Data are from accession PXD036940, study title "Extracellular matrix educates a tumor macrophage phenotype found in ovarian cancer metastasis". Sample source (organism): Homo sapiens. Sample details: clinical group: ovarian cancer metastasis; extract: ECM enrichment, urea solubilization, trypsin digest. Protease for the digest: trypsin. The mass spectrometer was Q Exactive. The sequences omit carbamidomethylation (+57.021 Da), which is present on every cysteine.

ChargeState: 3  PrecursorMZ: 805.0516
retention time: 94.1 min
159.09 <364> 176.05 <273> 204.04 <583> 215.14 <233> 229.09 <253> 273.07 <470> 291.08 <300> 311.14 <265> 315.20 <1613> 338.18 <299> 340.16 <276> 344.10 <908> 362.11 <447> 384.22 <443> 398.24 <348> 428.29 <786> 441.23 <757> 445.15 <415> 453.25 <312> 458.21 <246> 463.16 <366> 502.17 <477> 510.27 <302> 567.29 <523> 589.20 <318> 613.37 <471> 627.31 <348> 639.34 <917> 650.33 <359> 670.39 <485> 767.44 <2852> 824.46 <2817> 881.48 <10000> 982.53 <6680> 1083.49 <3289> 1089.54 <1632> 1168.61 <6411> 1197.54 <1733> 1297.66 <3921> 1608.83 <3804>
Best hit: [+43.0058]-CSATGSPTPTLEWTGGPGGQLPAK (very likely, 90%)
PTMs: carbamylation on the N-terminus
Monoisotopic mass: 2412.1380 Da
Explained intensity: 84%
Bonds covered: 15 of 23
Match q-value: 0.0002
Protein's organism: Homo sapiens
Neutral mass: 2412.133 Da
Fragment matches:
159.09 → imm W
176.05 → a1
204.04 → b1
215.14 → int. TL
273.07 → b2-H2O
291.08 → b2
315.20 → y3
340.16 → int. PGGQ
344.10 → b3-H2O
362.11 → b3
384.22 → y8++
428.29 → y4
441.23 → int. PTLE
445.15 → b4-H2O
453.25 → int. PGGQL
463.16 → b4
502.17 → b5-H2O
589.20 → b6-H2O
613.37 → y6
627.31 → int. PTLEW
639.34 → int. PTPTLE
670.39 → y7
767.44 → y8
824.46 → y9
881.48 → y10
982.53 → y11
1168.61 → y12
1297.66 → y13
1608.83 → y16